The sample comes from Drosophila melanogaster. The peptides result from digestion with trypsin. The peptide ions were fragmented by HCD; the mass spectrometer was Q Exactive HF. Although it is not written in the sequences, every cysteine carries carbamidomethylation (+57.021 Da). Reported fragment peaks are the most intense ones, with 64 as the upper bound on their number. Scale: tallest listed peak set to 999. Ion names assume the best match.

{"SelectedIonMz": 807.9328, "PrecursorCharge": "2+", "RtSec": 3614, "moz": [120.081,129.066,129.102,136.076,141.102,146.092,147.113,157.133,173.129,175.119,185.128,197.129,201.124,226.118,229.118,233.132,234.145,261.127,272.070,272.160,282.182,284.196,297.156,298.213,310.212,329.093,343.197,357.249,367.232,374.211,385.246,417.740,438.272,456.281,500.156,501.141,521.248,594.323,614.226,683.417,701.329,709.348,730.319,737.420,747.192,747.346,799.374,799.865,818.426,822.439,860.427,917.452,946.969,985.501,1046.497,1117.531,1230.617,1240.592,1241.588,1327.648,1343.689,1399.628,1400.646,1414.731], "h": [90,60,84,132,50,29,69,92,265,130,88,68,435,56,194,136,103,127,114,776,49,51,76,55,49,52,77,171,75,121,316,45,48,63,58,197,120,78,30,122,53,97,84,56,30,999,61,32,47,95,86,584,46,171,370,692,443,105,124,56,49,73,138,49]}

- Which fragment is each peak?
  175.119 y1, 521.248 y4, 747.346 y6, 860.427 y7, 917.452 y8, 1046.497 y9, 1117.531 y10, 1230.617 y11, 1343.689 y12, 1414.731 y13, 201.124 b2, 272.160 b3, 385.246 b4, 730.319 y6-NH3, 367.232 b4-H2O, 737.420 b8-H2O, 173.129 a2, 357.249 a4, 157.133 int AI-CO, 185.128 int AI, 284.196 int VAI, 298.213 int AII

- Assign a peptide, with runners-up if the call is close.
  1. TVAIIAEGIPENMTR	99%

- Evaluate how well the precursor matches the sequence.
  A theoretical m/z of 807.9296 puts the error at +3.9 ppm.

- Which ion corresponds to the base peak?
  What appears at m/z 747.346 is y6, namely the last 6 residues (PENMTR), charge 1+.

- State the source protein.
  ATP-citrate synthase (Q6AWP8), residues 605 to 619 (not unique: other genes encoding it, 1).